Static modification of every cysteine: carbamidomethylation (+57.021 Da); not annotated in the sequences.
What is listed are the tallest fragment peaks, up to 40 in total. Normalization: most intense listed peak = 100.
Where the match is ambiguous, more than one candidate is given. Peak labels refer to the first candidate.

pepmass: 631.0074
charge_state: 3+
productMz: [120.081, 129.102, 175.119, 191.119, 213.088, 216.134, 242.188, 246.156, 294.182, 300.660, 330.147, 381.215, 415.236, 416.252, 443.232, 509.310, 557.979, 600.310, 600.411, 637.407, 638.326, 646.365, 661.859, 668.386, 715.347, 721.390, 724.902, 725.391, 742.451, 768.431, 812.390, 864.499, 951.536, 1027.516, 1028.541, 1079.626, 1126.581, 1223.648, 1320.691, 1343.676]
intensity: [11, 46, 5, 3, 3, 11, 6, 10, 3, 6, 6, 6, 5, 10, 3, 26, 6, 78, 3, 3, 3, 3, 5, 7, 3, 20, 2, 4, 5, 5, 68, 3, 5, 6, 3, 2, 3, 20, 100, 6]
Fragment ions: 175.119 is y_1 | 246.156 is y_2 | 600.310 is y_5 | 300.660 is y_5^2 | 715.347 is y_6 | 812.390 is y_7 | 1027.516 is y_9 | 1126.581 is y_10 | 1223.648 is y_11 | 1320.691 is y_12 | 724.902 is y_13^2 | 330.147 is b_3 | 443.232 is b_4 | 668.386 is b_6 | 864.499 is b_8 | 951.536 is b_9 | 1079.626 is b_10 | 646.365 is b_12^2 | 415.236 is a_4 | 213.088 is internal-PD | 216.134 is internal-SK | 242.188 is internal-LK | 294.182 is internal-PPV | 381.215 is internal-PPVS | 509.310 is internal-PPVSK | 120.081 is immonium F
Suggested sequence: (-17.03)-QAFLKPPVSKPDPQEAR (confidence 0.99)
PTMs: cyclisation to pyroglutamate on the N-terminus | Theoretical neutral mass: 1889.9999 Da | Error: +0.2 ppm | Source protein: Transcription elongation factor SPT6 (LOC113502227, A0A7E5WFP0) | Position in protein: 324-340 | Order taken from the database: Q1-F3, P13-E15

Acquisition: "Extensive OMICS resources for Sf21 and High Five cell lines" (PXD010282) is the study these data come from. Organisms in this study: Spodoptera frugiperda and Trichoplusia ni. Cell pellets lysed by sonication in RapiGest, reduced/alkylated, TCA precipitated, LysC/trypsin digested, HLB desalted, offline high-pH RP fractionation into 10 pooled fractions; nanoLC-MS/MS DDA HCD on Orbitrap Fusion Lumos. The sample: strain: High Five; material: cells; extract: tryptic peptides, high pH reversed-phase prefractionated; method: MaxQuant Andromeda peak list, HCD FTMS. Digested with trypsin. Note that fragments of known charge are reported as if singly charged.